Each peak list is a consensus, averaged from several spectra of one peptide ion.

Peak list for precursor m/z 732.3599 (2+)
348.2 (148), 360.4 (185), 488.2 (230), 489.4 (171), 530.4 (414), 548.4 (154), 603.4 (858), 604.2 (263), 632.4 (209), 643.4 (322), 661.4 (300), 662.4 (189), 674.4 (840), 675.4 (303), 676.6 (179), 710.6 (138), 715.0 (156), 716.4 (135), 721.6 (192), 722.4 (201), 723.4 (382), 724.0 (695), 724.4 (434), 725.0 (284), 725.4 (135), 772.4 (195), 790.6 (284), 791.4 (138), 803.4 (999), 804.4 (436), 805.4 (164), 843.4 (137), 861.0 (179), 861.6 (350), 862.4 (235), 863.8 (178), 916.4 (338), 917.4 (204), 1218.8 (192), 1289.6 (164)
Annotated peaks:
- 348.2: b3
- 360.4: y3
- 488.2: y4
- 530.4: b5-H2O
- 548.4: b5
- 603.4: y5
- 632.4: y11++
- 643.4: b6-H2O
- 661.4: b6
- 674.4: y6
- 675.4: y6 isotope
- 723.4: p-H2O++
- 772.4: b7-H2O
- 790.6: b7
- 791.4: b7 isotope
- 803.4: y7
- 804.4: y7 isotope
- 843.4: b8-H2O
- 861.6: b8
- 862.4: b8 isotope
- 916.4: y8
- 917.4: y8 isotope
- 1218.8: b11
- 1289.6: b12
Peptide call: SLFEAIEADQNAR
Certainty: almost certain, 99%
PTMs: none | Elemental formula: C62H98N18O23 | Monoisotopic mass: 1462.7052 Da | Backbone bonds with an ion: 10 of 12 | Order not shown by the fragments: S1-L2, E4-A5

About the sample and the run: Organism of origin: Danio rerio. Note that fragmentation was by CID. MS2 resolution: low (0.5 m/z tolerance).